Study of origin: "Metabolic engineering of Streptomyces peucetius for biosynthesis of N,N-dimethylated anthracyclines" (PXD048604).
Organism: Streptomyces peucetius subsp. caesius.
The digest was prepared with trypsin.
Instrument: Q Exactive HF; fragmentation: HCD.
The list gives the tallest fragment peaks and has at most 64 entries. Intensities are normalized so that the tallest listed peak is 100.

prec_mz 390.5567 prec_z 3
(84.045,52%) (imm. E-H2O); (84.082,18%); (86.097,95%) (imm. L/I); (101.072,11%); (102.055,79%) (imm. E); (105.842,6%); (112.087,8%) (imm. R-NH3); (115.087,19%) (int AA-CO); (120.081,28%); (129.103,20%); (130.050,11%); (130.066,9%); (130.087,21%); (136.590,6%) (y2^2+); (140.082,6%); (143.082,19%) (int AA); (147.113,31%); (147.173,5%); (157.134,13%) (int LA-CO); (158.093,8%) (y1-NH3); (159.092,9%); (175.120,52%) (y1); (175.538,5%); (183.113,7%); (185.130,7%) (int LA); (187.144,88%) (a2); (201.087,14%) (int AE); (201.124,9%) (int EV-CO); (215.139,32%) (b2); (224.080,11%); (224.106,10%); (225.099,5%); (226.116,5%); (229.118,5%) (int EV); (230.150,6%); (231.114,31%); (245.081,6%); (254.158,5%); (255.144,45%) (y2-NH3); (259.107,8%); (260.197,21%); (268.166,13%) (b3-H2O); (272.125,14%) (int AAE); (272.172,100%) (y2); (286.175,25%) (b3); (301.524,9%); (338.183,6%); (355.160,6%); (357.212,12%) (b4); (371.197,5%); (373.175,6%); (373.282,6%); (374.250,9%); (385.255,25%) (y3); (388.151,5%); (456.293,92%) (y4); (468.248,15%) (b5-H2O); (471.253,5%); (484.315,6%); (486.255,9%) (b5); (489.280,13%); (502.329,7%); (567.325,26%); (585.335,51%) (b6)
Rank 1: TLAAEVEAIPR (confident, 99%)
Formula: C51H88N14O17
Share of listed intensity explained: 69%
Protein match: Polyribonucleotide nucleotidyltransferase (pnp, A0ABY6IDH1)
Protein positions: 350-360
Observed mass: 1168.648 Da
Residues whose order the peaks leave open: T1-L2